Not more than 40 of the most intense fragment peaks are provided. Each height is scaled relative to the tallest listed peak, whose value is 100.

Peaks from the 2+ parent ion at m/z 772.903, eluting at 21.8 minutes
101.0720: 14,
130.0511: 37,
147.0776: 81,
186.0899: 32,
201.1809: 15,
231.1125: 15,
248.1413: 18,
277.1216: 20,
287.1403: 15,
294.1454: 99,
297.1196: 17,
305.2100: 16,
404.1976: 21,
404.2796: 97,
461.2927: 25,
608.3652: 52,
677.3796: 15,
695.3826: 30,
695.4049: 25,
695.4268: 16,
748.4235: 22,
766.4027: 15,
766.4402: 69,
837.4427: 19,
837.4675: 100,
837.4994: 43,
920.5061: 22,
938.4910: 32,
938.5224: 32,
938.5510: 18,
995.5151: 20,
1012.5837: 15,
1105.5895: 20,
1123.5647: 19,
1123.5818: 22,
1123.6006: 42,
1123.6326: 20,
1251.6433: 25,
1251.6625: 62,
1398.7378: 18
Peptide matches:
1. [iTRAQ8plex]-VGFSAATGQQFQ [confident]
PTMs: an iTRAQ 8-plex tag on the N-terminus
Bonds covered: 9 of 11
Neutral mass: 1543.791 Da
Stretches of unproven order: G2-F3, G8-Q9
Matched peaks:
m/z 101.07: immonium Q
m/z 130.05: y1-NH3+
m/z 147.08: y1+
m/z 277.12: y2-NH3+
m/z 294.15: y2+
m/z 305.21: tag ion
m/z 404.28: b1+
m/z 608.37: b3+
m/z 677.38: b4-H2O+
m/z 695.40: b4+
m/z 748.42: b5-H2O+
m/z 766.44: b5+
m/z 837.47: b6+
m/z 920.51: b7-H2O+
m/z 938.52: b7+
m/z 1105.59: b9-H2O+
m/z 1123.60: b9+
m/z 1251.66: b10+
m/z 1398.74: b11+

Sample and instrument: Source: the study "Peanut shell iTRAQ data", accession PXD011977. The sample was taken from Arachis hypogaea. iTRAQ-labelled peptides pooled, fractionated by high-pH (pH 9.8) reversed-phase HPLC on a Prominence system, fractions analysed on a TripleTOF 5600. Conditions of this sample: run type: fraction series; material: shell; extract: high-pH reversed-phase peptide fraction; itraq channels: mixed treatment conditions. The enzyme used for digestion was trypsin. The experiment used TripleTOF 5600 as its mass spectrometer.